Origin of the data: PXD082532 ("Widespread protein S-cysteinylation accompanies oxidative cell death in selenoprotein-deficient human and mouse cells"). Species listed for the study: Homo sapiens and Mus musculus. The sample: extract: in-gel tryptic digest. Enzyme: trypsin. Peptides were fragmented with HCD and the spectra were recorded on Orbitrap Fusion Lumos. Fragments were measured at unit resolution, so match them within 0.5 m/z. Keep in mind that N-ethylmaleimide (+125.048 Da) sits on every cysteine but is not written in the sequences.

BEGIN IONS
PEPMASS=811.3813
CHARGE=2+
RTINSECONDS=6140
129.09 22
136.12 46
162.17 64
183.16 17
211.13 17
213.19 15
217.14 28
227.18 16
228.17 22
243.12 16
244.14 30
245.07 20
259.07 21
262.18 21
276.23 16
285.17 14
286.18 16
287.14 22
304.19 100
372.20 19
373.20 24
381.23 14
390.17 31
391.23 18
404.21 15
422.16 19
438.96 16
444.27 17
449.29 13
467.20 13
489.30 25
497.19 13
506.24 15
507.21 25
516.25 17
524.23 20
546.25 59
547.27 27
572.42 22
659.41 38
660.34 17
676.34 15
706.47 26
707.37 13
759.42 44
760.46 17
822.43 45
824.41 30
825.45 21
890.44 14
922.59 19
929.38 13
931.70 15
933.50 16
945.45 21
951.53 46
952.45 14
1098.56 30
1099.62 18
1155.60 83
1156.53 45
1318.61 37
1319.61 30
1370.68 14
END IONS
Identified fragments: 129.09 -> y1-H2O | 136.12 -> imm Y | 162.17 -> a1 | 244.14 -> y2-H2O | 262.18 -> y2 | 276.23 -> a2 | 286.18 -> b2-H2O | 287.14 -> b2-NH3 | 304.19 -> b2 | 372.20 -> y3-H2O | 373.20 -> y3-NH3 | 390.17 -> y3 | 449.29 -> b3-H2O | 467.20 -> b3 | 489.30 -> y4 | 506.24 -> b4-H2O | 507.21 -> b4-NH3 | 524.23 -> b4 | 546.25 -> y5 | 547.27 -> y5 iso1 | 659.41 -> y6 | 660.34 -> y6 iso1 | 822.43 -> y7 | 933.50 -> y8-H2O | 945.45 -> b7-H2O | 951.53 -> y8 | 952.45 -> y8 iso1 | 1098.56 -> y9 | 1099.62 -> y9 iso1 | 1155.60 -> y10 | 1156.53 -> y10 iso1 | 1318.61 -> y11 | 1319.61 -> y11 iso1
Proposed sequence: (+42.01)-FNYGFEYLGVQDK
Certainty: 55%
Runners-up: none close
Precursor neutral mass: 1620.748 Da